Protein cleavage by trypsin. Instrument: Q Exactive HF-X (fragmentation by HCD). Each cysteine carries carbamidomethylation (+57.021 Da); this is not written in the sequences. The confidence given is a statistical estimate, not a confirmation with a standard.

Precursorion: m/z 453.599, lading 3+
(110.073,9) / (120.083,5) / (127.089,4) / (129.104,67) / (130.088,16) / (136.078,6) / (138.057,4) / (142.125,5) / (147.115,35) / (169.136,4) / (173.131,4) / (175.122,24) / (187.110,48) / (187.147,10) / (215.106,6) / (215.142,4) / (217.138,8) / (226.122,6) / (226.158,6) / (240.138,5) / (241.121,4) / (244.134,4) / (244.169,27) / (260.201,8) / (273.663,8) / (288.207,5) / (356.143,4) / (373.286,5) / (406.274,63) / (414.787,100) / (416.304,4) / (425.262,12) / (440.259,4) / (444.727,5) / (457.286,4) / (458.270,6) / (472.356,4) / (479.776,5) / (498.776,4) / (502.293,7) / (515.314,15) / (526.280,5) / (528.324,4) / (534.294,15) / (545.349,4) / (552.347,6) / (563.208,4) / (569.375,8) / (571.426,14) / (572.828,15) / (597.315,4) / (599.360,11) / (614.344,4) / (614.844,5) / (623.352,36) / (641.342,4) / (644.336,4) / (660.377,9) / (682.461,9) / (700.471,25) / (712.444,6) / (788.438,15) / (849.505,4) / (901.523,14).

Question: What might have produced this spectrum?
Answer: ITDKLQDELKR (99%)

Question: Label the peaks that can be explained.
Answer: 175.122: y1, 416.304: y3, 545.349: y4, 660.377: y5, 788.438: y6, 901.523: y7, 515.314: y8^2, 572.828: y9^2, 623.352: y10^2, 215.142: b2, 458.270: b4, 528.324: y4-17, 614.344: y10-18^2, 614.844: y10-17^2, 440.259: b4-18, 187.147: a2

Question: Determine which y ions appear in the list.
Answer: y1, y3, y4, y5, y6, y7, y8, y9 and y10.